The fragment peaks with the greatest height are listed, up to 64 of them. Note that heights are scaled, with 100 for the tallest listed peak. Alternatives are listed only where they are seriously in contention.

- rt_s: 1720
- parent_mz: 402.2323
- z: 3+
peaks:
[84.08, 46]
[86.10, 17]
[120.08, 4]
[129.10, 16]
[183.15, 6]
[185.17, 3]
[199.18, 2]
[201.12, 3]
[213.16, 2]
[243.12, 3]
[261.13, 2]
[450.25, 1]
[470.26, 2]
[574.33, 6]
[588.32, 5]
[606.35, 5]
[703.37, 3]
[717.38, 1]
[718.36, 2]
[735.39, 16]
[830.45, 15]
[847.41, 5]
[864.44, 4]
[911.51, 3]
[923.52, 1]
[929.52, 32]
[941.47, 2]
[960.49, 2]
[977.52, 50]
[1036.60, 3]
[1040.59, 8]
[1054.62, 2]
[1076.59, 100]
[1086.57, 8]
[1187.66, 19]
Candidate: KVLEERQRF
ID confidence: almost certain
Modifications: none
Monoisotopic mass: 1203.6724 Da
Precursor error: +2.2 ppm
Share of listed intensity explained: 65%
Source protein: Nuclear mitotic apparatus protein 1 (NUMA1, Q14980)
Taxon: Homo sapiens
Neutral mass: 1203.675 Da
Residues whose order the peaks leave open: Q7-F9
Assigned peaks:
84.08	imm(K-17)
86.10	imm(L/I)
120.08	imm(F)
185.17	VL-28 internal
213.16	VL internal
450.25	y3
606.35	y4
717.38	y5-18
718.36	y5-17
735.39	y5
847.41	y6-17
864.44	y6
960.49	y7-17
977.52	y7
1076.59	y8

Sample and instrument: Sample species: Homo sapiens. Conditions of this sample: extract: MHC class I immunoprecipitated peptides. Take into account that no protease digestion was applied to these peptides. Run on orbitrap.